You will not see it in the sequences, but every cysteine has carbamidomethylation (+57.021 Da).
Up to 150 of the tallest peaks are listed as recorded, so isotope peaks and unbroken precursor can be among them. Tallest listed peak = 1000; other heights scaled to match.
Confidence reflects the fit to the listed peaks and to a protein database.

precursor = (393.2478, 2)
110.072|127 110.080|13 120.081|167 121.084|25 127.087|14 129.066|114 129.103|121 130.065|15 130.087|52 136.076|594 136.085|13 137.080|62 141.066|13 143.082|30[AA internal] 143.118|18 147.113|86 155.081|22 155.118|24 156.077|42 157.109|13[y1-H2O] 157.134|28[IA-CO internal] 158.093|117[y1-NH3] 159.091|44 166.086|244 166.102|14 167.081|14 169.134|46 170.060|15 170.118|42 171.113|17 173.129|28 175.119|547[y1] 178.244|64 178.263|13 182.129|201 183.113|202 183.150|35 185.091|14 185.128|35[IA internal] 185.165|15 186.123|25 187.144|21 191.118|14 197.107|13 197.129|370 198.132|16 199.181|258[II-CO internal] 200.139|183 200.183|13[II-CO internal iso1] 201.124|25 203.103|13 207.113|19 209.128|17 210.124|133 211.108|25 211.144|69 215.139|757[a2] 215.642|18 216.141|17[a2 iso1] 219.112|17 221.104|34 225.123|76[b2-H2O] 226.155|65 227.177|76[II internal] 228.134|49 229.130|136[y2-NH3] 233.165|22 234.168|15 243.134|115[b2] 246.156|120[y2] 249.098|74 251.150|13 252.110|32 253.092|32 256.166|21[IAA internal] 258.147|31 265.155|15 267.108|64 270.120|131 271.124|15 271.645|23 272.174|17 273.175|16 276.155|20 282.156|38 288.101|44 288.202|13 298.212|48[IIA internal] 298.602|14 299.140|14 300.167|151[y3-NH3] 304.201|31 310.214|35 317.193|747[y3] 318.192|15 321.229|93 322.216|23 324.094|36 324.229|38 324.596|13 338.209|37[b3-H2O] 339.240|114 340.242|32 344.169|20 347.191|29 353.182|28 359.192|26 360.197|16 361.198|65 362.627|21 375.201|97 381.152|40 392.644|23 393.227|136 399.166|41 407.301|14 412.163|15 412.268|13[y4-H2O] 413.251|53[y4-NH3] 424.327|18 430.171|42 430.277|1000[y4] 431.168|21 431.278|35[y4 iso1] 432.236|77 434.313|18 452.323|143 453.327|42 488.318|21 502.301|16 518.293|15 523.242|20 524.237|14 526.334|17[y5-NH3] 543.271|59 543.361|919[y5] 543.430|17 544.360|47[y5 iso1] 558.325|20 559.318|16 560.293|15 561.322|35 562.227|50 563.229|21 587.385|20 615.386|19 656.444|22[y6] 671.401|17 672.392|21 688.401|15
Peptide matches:
- EIIIAAR | 99%
Modified residues: none
Calculated monoisotopic mass: 784.4807 Da
Mass error: +0.5 ppm
Matched intensity: 47%
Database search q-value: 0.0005
Order not shown by the fragments: none

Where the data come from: Source species: Moorella thermoacetica ATCC 39073. Sample details: strain: ATCC 39073. The proteins were cleaved with trypsin. Spectra were recorded on Orbitrap Fusion Lumos using HCD fragmentation.